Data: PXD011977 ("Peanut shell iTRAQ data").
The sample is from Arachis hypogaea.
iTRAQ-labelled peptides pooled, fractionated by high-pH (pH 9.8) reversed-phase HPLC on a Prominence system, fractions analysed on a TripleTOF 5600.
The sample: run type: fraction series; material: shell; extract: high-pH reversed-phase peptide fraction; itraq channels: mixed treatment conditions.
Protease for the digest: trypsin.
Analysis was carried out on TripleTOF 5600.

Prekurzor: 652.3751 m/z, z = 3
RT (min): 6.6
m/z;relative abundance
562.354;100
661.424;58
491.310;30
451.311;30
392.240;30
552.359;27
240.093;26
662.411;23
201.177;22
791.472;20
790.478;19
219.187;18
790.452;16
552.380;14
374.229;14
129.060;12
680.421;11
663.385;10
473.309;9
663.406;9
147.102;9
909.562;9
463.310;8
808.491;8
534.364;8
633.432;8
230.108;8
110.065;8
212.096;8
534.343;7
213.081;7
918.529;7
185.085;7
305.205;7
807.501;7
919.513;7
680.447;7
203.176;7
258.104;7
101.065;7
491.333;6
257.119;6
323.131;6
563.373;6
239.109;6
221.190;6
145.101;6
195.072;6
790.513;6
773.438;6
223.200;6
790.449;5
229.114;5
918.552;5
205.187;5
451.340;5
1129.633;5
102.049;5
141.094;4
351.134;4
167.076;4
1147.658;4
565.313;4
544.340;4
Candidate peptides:
- [iTRAQ8plex]-SVAVEQQTQQTK[iTRAQ8plex], 99%
Calculated monoisotopic mass: 1954.0945 Da
Precursor mass error: +4.6 ppm
Cleavages seen: 10 of 11
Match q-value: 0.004
Observed mass: 1954.103 Da
Specificity: one end was not made by the enzyme
Order not shown by the fragments: Q7-T8
Fragment assignments:
392.24 b1
451.31 y1
463.31 a2
473.31 b2-H2O
491.31 b2
534.36 a3
544.34 b3-H2O
552.36 y2
562.35 b3
661.42 b4
662.41 y3-H2O
663.41 y3-NH3
680.42 y3
773.44 y11-H2O^2
790.45 b5
790.48 y4-H2O
791.47 y4-NH3
808.49 y4
918.53 b6
1129.63 b8-H2O
1147.66 y7-H2O